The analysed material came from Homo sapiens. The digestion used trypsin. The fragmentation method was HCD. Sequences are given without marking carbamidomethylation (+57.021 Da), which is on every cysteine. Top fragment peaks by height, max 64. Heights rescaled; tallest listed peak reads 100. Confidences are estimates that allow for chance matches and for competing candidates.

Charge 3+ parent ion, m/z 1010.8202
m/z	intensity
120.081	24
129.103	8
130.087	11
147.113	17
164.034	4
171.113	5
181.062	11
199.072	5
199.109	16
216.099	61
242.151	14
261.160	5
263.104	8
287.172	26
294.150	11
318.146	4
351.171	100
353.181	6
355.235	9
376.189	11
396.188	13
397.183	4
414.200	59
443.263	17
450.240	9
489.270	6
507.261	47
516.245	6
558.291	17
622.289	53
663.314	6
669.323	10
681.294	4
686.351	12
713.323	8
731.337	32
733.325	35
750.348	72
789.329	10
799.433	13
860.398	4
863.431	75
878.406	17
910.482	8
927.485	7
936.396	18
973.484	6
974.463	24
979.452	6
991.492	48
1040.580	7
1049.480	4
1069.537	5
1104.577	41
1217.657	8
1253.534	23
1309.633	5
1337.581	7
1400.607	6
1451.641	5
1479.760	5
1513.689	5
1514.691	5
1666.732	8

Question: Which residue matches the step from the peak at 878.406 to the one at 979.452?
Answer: The spacing of 101.046 matches threonine (T), whose residue mass is 101.048.

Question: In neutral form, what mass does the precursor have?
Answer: 3029.439 Da = 3 × (m/z − 1.00728).

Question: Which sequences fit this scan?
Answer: SQPTPGYFTDDQTLDFLLQIQDGVGM(+15.99)K [99%]

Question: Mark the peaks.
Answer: imm. F at 120.081, y1-H2O at 129.103, y1-NH3 at 130.087, y1 at 147.113, internal-PT-CO at 171.113, b2-NH3 at 199.072, internal-PT at 199.109, b2 at 216.099, internal-LQ at 242.151, internal-FL at 261.160, internal-DF at 263.104, y3-CH4SO at 287.172, y2 at 294.150, internal-PGY at 318.146, y3 at 351.171, internal-PTPG at 353.181, internal-LLQ at 355.235, internal-LDF at 376.189, b4-H2O at 396.188, b4 at 414.200, y5-CH4SO at 443.263, y4 at 450.240, internal-LDFL at 489.270, y5 at 507.261, internal-PTPGY at 516.245, y6-CH4SO at 558.291, y6 at 622.289, internal-PTPGYF at 663.314, internal-PGYFTD at 681.294, y7-CH4SO at 686.351, b7-H2O at 713.323, b7 at 731.337, y7-NH3 at 733.325, y7 at 750.348, y8-CH4SO at 799.433, b8-H2O at 860.398, y8 at 863.431, b8 at 878.406, y9-H2O at 973.484, y9-NH3 at 974.463, b9 at 979.452, y9 at 991.492, y10-CH4SO at 1040.580, y10 at 1104.577, y11 at 1217.657, y13 at 1479.760, b15 at 1666.732

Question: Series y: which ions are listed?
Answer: y1, y2, y3, y4, y5, y6, y7, y8, y9, y10, y11 and y13.

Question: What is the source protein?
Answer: Protein FAM234B (FAM234B, A2RU67), residues 429 to 455.

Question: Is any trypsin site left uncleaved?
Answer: Zero.